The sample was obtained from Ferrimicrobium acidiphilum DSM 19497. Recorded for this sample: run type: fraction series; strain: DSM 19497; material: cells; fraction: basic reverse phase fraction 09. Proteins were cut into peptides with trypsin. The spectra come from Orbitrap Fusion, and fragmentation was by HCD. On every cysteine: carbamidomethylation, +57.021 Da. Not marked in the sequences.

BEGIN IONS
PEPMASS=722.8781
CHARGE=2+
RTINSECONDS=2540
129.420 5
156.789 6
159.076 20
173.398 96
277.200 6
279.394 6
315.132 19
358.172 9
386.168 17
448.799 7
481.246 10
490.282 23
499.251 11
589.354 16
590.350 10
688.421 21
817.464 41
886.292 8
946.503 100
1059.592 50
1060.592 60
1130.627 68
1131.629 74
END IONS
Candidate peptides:
1. AGN[Deamidated]AALEEVVMALR: probable, 95%
Modified residues: deamidation on N3 | Chemical formula: C61H105N17O21S | Monoisotopic mass: 1443.7392 Da | Precursor mass error: +1.7 ppm | Explained intensity: 76% | Bonds covered: 7 of 13 | Protein: 2-isopropylmalate synthase (leuA1, A0A0D8FWY0) | Position in protein: 234-247 | Stretches of unproven order: A1-A4, M11-R14
Fragment ions:
490.28,y4
589.35,y5
688.42,y6
817.46,y7
946.50,y8
1059.59,y9
1130.63,y10
315.13,b4
386.17,b5
499.25,b6
481.25,b6-H2O
358.17,a5
1060.59,y9 13C
1131.63,y10 13C